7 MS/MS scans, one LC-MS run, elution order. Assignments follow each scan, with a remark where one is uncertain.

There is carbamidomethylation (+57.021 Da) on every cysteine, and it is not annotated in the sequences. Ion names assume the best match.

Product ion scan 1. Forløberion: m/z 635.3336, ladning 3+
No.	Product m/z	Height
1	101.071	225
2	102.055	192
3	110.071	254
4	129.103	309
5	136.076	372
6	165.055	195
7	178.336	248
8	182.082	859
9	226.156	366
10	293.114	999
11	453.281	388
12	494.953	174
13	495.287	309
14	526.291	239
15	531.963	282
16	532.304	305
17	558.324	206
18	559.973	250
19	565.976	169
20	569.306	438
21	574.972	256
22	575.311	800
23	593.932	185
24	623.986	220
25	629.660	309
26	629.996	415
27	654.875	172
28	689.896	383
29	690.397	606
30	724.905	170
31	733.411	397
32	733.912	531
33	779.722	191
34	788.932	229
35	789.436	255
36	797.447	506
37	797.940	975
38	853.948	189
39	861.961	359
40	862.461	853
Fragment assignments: immonium Q (101.071); immonium E (102.055); a2 (129.103); immonium Y (136.076); y1 (182.082); a3 (226.156); y2-18 (293.114); b5 (453.281); precursor-17^3 (629.660); precursor-17^3 isotope (629.996); b15^2 (689.896); b15^2 isotope (690.397); b16-17^2 (724.905); b16^2 (733.411); b16^2 isotope (733.912); b17-17^2 (788.932); b17-17^2 isotope (789.436); b17^2 (797.447); b18^2 (861.961)
First choice: VGPKAPSGGKKATQASQEY
Assignment confidence: fairly high
Close rivals: none

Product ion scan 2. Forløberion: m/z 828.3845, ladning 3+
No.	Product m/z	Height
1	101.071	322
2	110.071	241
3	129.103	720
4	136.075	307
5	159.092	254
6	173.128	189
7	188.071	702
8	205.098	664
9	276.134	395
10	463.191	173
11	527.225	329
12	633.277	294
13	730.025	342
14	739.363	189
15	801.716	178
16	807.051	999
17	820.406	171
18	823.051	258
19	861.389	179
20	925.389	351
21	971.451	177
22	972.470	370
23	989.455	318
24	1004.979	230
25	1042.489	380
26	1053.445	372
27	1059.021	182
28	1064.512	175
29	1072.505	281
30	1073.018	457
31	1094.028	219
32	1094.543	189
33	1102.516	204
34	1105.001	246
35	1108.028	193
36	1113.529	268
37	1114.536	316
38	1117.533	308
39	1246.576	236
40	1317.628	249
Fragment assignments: immonium Q (101.071); immonium Y (136.075); immonium W (159.092); y1 (205.098); y2 (276.134); b7^2 (463.191); b8^2 (527.225); b5 (633.277); precursor-64^3 (807.051); b7-64 (861.389); b7 (925.389); y8-18 (971.451); y8-17 (972.470); b8 (1053.445); y18-18^2 (1102.516); y9 (1117.533); y10 (1246.576); y11 (1317.628)
First choice: NM(ox)RSQYEQLAEQNRKDAEAW
Assignment confidence: fairly high
Close rivals: none

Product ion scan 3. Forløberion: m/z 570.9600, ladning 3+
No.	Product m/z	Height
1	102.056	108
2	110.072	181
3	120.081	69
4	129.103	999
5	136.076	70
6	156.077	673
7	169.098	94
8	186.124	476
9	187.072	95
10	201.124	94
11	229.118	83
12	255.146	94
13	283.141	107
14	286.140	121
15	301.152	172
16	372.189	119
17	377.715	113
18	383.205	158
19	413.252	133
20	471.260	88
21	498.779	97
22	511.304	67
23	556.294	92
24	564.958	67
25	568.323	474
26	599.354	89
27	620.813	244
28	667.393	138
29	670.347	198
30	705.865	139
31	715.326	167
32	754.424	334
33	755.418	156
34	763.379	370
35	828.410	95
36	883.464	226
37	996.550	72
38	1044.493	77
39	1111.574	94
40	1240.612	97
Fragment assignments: immonium E (102.056); immonium H (110.072); y1 (156.077); b2-17 (169.098); b2 (186.124); internal DA (187.072); internal VE-28 (201.124); internal VE (229.118); y2 (255.146); b3-18 (283.141); internal DAV (286.140); b3 (301.152); b4 (372.189); y8^2 (377.715); y4 (383.205); b5 (471.260); y10^2 (498.779); y5 (511.304); y11^2 (556.294); precursor-18^3 (564.958); y6 (568.323); y12^2 (620.813); y7 (667.393); y13^2 (670.347); y14^2 (705.865); b7 (715.326); y8 (754.424); y15^2 (763.379); b8 (828.410); y9 (883.464); y10 (996.550); b10 (1044.493); y11 (1111.574); y12 (1240.612)
First choice: GKDAVEDLESVGKGAVH
Assignment confidence: high
Close rivals: none

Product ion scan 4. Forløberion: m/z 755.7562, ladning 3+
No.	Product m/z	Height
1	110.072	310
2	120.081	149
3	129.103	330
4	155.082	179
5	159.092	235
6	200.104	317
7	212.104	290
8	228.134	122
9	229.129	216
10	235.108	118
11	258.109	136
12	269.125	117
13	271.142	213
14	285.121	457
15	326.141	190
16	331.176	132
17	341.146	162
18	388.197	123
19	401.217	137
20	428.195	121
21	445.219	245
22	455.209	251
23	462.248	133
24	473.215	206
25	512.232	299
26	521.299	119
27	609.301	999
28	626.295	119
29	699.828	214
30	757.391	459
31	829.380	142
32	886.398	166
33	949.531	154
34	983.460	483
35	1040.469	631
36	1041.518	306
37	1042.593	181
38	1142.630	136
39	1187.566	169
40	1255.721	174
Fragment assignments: none made
First choice: none found

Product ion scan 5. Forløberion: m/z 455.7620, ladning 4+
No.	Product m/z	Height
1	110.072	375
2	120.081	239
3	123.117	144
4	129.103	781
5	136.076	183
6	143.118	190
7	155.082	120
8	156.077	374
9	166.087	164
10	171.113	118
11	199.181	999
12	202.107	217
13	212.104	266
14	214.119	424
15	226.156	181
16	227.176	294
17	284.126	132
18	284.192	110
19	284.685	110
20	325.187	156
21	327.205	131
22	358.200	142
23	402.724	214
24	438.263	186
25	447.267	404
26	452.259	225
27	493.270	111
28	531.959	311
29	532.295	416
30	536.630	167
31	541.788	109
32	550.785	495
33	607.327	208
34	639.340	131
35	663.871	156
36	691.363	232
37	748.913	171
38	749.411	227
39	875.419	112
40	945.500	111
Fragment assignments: immonium H (110.072); y2-18 (171.113); a2 (199.181); b2 (227.176); internal PGE (284.126); y16^3 (531.959); y16^3 isotope (532.295); y7 (691.363); y15^2 (748.913); y15^2 isotope (749.411)
First choice: LLPGELAKHAVSEGTKAV
Assignment confidence: low
Close rivals: none

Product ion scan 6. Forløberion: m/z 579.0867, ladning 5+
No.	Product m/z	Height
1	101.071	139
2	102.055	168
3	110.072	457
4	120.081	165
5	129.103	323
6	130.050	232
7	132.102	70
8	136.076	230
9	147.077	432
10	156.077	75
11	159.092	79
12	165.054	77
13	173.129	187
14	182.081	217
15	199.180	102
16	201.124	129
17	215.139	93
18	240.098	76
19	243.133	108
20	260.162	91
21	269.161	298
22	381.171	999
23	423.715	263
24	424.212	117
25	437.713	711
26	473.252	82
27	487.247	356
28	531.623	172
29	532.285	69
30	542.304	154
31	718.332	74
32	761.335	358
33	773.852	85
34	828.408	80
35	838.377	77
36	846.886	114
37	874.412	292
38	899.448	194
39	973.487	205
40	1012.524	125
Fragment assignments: immonium Q (101.071); immonium E (102.055); immonium H (110.072); y1 (132.102); internal IE-28 (215.139); internal IE (243.133); y2 (269.161); b8^2 (381.171); b9^2 (437.713); b10^2 (487.247); y12^2 (718.332); b8 (761.335); y13-17^2 (773.852); y14-17^2 (838.377); y14^2 (846.886); b9 (874.412); b10 (973.487)
First choice: HGSHGGLDIVIIEQEDDSDRHLAQHL
Assignment confidence: fairly high
Close rivals: none

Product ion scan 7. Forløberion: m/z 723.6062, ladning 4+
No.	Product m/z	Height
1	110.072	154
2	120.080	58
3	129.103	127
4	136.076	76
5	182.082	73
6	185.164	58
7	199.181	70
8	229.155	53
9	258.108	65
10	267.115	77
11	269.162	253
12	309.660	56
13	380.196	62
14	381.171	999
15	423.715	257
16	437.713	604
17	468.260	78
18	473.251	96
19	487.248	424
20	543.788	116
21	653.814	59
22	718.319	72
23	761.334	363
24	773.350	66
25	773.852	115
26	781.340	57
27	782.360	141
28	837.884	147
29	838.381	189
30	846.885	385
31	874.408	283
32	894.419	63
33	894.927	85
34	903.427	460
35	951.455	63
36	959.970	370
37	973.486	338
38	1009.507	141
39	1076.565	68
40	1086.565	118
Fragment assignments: immonium H (110.072); b6-18^2 (258.108); b6^2 (267.115); y2 (269.162); y3-17 (380.196); b8^2 (381.171); b9^2 (437.713); y4 (468.260); b10^2 (487.248); b11^2 (543.788); y11^2 (653.814); b8 (761.334); y13-18^2 (773.350); y13-17^2 (773.852); y13^2 (782.360); y14-18^2 (837.884); y14-18^2 isotope (838.381); y14^2 (846.885); y15-18^2 (894.419); y15-18^2 isotope (894.927); y15^2 (903.427); y16-17^2 (951.455); y16^2 (959.970); b10 (973.486); y17^2 (1009.507); y9 (1076.565); b11 (1086.565)
First choice: HGSHGGLDIVIIEQEDDSDRHLAQHL
Assignment confidence: fairly high
Close rivals: none

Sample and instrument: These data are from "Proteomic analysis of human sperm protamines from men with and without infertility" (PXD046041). The sample derives from Homo sapiens. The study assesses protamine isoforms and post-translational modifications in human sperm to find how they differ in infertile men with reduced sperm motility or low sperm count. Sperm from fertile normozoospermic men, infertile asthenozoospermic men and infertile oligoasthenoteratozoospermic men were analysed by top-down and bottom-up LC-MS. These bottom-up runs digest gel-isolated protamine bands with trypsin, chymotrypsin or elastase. Conditions of this sample: material: sperm; extract: acid-extracted protamines, gel bands of protamine 1 and 2. The protein sample was treated with chymotrypsin for digestion. Mass spectrometer: Orbitrap Fusion Lumos.